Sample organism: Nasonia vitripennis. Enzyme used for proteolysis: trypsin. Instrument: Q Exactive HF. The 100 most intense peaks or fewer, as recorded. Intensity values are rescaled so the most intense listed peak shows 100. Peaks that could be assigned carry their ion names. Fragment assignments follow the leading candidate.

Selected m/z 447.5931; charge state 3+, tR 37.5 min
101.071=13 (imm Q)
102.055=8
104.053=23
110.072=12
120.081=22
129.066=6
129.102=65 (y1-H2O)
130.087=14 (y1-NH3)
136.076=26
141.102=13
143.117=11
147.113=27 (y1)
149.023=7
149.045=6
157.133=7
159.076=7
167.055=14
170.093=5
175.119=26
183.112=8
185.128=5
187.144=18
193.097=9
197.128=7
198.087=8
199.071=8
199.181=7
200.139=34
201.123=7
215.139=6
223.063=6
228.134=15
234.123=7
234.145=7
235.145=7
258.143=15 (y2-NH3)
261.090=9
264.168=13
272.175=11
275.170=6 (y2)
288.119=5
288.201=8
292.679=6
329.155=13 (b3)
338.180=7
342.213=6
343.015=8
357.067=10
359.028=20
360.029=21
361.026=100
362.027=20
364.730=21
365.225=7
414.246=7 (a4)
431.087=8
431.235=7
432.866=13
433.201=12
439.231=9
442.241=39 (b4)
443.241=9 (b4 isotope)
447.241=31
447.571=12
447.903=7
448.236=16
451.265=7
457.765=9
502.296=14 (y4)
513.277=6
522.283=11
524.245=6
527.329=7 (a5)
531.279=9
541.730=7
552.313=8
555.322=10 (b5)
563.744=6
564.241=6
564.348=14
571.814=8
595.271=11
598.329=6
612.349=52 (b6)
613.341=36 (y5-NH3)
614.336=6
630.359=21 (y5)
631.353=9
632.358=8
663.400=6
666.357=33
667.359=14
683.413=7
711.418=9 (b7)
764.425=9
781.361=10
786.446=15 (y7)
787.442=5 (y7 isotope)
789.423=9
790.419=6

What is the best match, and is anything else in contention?
GRDLIGVQNLQK
Confidence in the match: 99%

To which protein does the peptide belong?
Spectrin alpha chain (A0A7M7IPM5), residues 818 to 829 (not unique: other genes encoding it, 1).